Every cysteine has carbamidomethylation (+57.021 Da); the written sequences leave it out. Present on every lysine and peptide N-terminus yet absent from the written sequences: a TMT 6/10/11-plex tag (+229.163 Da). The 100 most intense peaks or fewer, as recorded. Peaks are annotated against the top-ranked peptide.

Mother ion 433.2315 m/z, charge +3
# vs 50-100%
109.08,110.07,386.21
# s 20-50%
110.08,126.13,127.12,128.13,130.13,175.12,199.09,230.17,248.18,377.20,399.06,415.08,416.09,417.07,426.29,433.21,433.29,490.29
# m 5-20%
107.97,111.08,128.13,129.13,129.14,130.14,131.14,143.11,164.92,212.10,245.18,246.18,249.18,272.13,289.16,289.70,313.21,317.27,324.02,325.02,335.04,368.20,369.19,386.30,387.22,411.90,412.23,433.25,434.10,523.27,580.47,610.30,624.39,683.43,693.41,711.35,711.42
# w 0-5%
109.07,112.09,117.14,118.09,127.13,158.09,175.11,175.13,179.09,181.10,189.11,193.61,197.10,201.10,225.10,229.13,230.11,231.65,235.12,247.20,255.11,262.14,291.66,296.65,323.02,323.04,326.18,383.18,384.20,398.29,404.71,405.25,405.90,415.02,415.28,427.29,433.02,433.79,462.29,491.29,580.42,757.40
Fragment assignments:
y(1) +R	175.12
y(2) +N	289.16
y(3) +P	386.21
y(3)^2	193.61
y(4) +H	523.27
y(4)^2	262.14
y(5) +S	610.30
y(6) +T	711.35
y(7)^2 +P	404.71
b(1) +M(+15.99)	377.20
b(2) +L	490.29
y(1)-NH3	158.09
y(2)-NH3	272.13
y(3)-H2O	368.20
y(3)-NH3	369.19
y(5)-H2O^2	296.65
b(2)-CH4SO	426.29
b(4)-CH4SO	624.39
b(5)-CH4SO	711.42
a(2)	462.29
prec-CH4SO^3	411.90
immonium H	110.07
immonium R-NH3	112.09
whole tag	230.17
tag reporter	126.13
tag reporter	127.12
tag reporter	127.13
tag reporter	128.13
tag reporter	128.13
tag reporter	129.13
tag reporter	129.14
tag reporter	130.13
tag reporter	130.14
tag reporter	131.14
y(3)+i	387.22
prec-CH4SO^3+i	412.23
b(2)-CH4SO+i	427.29
b(2)+i	491.29
Possible sequences:
1. M(+15.99)LPTSHPNR - 99%
Formula: C52[13C]4H93N16[15N]O16S | Mass error: -6.5 ppm | Explained intensity: 51% | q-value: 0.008 | From protein: Acetyl-CoA carboxylase 1 (Acaca, Q5SWU9) | Neutral mass: 1296.673 Da | Peptide ends: one end was not made by the enzyme

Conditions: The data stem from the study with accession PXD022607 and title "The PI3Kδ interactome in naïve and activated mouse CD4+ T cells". Sample origin: Mus musculus. The sample: material: CD4+ T cell blasts; extract: streptavidin affinity purification; mixed: p110δ-AviTag vs control pull-down, unstimulated vs TCR-stimulated. The peptides result from digestion with trypsin. The measurements used Q Exactive Plus as the mass spectrometer and HCD for fragmentation.